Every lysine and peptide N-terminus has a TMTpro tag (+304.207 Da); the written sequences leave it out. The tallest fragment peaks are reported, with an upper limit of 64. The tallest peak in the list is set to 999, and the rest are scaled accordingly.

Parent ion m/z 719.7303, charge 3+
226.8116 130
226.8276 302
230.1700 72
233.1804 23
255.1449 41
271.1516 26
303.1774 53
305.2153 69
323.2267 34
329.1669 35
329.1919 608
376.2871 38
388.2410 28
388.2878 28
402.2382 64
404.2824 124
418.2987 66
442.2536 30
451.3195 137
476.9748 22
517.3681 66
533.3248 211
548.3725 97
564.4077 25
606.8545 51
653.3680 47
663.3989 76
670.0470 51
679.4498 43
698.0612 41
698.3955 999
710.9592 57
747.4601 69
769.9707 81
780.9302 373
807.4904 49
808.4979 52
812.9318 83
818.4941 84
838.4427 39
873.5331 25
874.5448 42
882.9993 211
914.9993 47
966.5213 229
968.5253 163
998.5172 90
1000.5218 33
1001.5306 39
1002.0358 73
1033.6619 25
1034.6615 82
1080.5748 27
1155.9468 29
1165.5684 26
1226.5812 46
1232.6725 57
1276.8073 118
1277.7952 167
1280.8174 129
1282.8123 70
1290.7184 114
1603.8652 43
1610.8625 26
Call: LDNRPLAQLLQM[Oxidation]DGPR 90%
PTMs: oxidation on M12
Theoretical neutral mass: 2156.1697 Da
Cleavages seen: 6 of 15
Measured neutral mass: 2156.169 Da
Residues the ladder does not order: N3-R4, P5-Q8, L10-D13, G14-R16
Matched peaks:
226.8116 130 n/a
226.8276 302 n/a
230.1700 72 n/a
233.1804 23 n/a
255.1449 41 y2-NH3
271.1516 26 n/a
303.1774 53 n/a
305.2153 69 whole tag
323.2267 34 n/a
329.1669 35 n/a
329.1919 608 y3
376.2871 38 n/a
388.2410 28 n/a
388.2878 28 n/a
402.2382 64 b4++
404.2824 124 n/a
418.2987 66 b1
442.2536 30 b5-NH3++
451.3195 137 n/a
476.9748 22 n/a
517.3681 66 n/a
533.3248 211 b2
548.3725 97 n/a
564.4077 25 n/a
606.8545 51 b8++
653.3680 47 n/a
663.3989 76 b9++
670.0470 51 n/a
679.4498 43 n/a
698.0612 41 n/a
698.3955 999 parent-CH4SO+++
710.9592 57 n/a
747.4601 69 n/a
769.9707 81 n/a
780.9302 373 y14-CH4SO++
807.4904 49 n/a
808.4979 52 n/a
812.9318 83 y14++
818.4941 84 n/a
838.4427 39 n/a
873.5331 25 n/a
874.5448 42 n/a
882.9993 211 n/a
914.9993 47 b13++
966.5213 229 n/a
968.5253 163 n/a
998.5172 90 n/a
1000.5218 33 n/a
1001.5306 39 n/a
1002.0358 73 n/a
1033.6619 25 n/a
1034.6615 82 n/a
1080.5748 27 y10-CH4SO
1155.9468 29 n/a
1165.5684 26 n/a
1226.5812 46 n/a
1232.6725 57 n/a
1276.8073 118 n/a
1277.7952 167 n/a
1280.8174 129 n/a
1282.8123 70 n/a
1290.7184 114 y12-CH4SO
1603.8652 43 n/a
1610.8625 26 n/a

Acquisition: Cleaved with trypsin. MS/MS acquired on Orbitrap Fusion Lumos.